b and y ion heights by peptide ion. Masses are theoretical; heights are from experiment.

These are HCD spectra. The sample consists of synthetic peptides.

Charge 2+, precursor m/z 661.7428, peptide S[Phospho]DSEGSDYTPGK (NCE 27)
```text
147.113, 7.0 [y1]
204.134, 9.0 [y2]
283.033, 7.0 [b2]
301.187, 100.0 [y3]
370.065, 6.0 [b3]
402.235, 17.0 [y4]
499.107, 2.0 [b4]
520.730, 2.0 [y10^2+]
565.298, 9.0 [y5]
680.325, 10.0 [y6]
767.357, 11.0 [y7]
824.378, 53.0 [y8]
953.421, 17.0 [y9]
1040.453, 8.0 [y10]
```

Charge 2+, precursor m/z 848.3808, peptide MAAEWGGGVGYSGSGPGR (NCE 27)
```text
175.119, 4.0 [y1]
203.085, 17.0 [b2]
274.122, 25.0 [b3]
329.193, 3.0 [y3]
386.215, 6.0 [y4]
403.165, 26.0 [b4]
473.247, 3.0 [y5]
497.241, 7.0 [y11^2+]
530.268, 9.0 [y6]
589.244, 13.0 [b5]
617.300, 21.0 [y7]
646.265, 7.0 [b6]
647.302, 15.0 [y14^2+]
711.823, 2.0 [y15^2+]
747.342, 4.0 [y16^2+]
760.308, 4.0 [b8]
780.363, 12.0 [y8]
837.385, 66.0 [y9]
859.377, 8.0 [b9]
936.453, 12.0 [y10]
993.475, 35.0 [y11]
1050.496, 31.0 [y12]
1107.518, 100.0 [y13]
1293.597, 48.0 [y14]
1422.640, 9.0 [y15]
1493.677, 7.0 [y16]
```

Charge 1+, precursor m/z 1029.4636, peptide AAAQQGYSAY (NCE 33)
```text
143.081, 57.0 [b2]
182.081, 14.0 [y1]
214.119, 51.0 [b3]
253.118, 15.0 [y2]
342.177, 100.0 [b4]
470.236, 58.0 [b5]
527.257, 49.0 [b6]
560.235, 7.0 [y5]
688.294, 34.0 [y6]
690.321, 28.0 [b7]
777.353, 16.0 [b8]
848.390, 11.0 [b9]
```

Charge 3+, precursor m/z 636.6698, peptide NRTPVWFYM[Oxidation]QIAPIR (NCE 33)
```text
175.119, 20.0 [y1]
193.132, 3.0 [y3^2+]
228.650, 1.0 [y4^2+]
271.151, 5.0 [b2]
288.203, 3.0 [y2]
372.199, 9.0 [b3]
377.703, 8.0 [b6^2+]
385.256, 45.0 [y3]
422.739, 5.0 [y7^2+]
451.238, 17.0 [b7^2+]
456.293, 100.0 [y4]
504.271, 3.0 [y8^2+]
532.769, 7.0 [b8^2+]
568.320, 62.0 [b5]
569.377, 53.0 [y5]
606.287, 4.0 [b9^2+]
670.845, 1.0 [y10^2+]
697.436, 70.0 [y6]
726.858, 1.0 [b11^2+]
754.399, 73.0 [b6]
844.471, 26.0 [y7]
901.468, 63.0 [b7]
1007.534, 15.0 [y8]
1064.531, 19.0 [b8]
1154.603, 5.0 [y9]
1211.567, 5.0 [b9]
1339.625, 3.0 [b10]
```

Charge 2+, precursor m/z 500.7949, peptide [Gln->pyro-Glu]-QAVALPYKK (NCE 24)
```text
147.113, 9.0 [y1]
183.076, 1.0 [b2]
268.166, 1.0 [y4^2+]
275.208, 4.0 [y2]
282.145, 27.0 [b3]
324.708, 2.0 [y5^2+]
353.182, 82.0 [b4]
360.226, 13.0 [y6^2+]
409.760, 13.0 [y7^2+]
438.271, 9.0 [y3]
466.266, 19.0 [b5]
535.324, 100.0 [y4]
648.408, 16.0 [y5]
719.445, 13.0 [y6]
```

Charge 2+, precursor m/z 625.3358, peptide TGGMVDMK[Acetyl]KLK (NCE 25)
```text
147.113, 23.0 [y1]
159.076, 10.0 [b2]
216.098, 38.0 [b3]
260.197, 15.0 [y2]
347.138, 38.0 [b4]
388.292, 11.0 [y3]
446.207, 23.0 [b5]
452.270, 10.0 [y7^2+]
517.790, 23.0 [y8^2+]
546.301, 89.0 [y9^2+]
558.397, 11.0 [y4]
561.234, 17.0 [b6]
574.812, 60.0 [y10^2+]
689.438, 37.0 [y5]
804.465, 100.0 [y6]
862.380, 9.0 [b8]
903.533, 82.0 [y7]
990.475, 11.0 [b9]
1034.574, 8.0 [y8]
1091.595, 12.0 [y9]
1103.559, 23.0 [b10]
```

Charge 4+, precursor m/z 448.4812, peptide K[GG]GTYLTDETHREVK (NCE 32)
```text
147.113, 46.0 [y1]
246.181, 14.0 [y2]
300.167, 24.0 [b2]
372.188, 5.0 [y9^3+]
385.219, 12.0 [y6^2+]
401.214, 29.0 [b3]
449.741, 32.0 [y7^2+]
507.254, 38.0 [y8^2+]
531.325, 10.0 [y4]
557.778, 100.0 [y9^2+]
564.278, 38.0 [b4]
614.320, 45.0 [y10^2+]
668.384, 15.0 [y5]
677.362, 6.0 [b5]
695.852, 15.0 [y11^2+]
769.432, 16.0 [y6]
898.474, 11.0 [y7]
1013.501, 11.0 [y8]
1114.549, 9.0 [y9]
```

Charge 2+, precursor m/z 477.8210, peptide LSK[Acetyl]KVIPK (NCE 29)
```text
147.113, 19.0 [y1]
201.123, 9.0 [b2]
244.166, 100.0 [y2]
357.250, 11.0 [y3]
371.229, 5.0 [b3]
377.763, 17.0 [y6^2+]
404.768, 2.0 [b7^2+]
421.279, 48.0 [y7^2+]
456.318, 5.0 [y4]
499.324, 7.0 [b4]
584.413, 16.0 [y5]
598.392, 43.0 [b5]
711.476, 43.0 [b6]
754.519, 17.0 [y6]
808.529, 3.0 [b7]
841.551, 23.0 [y7]
```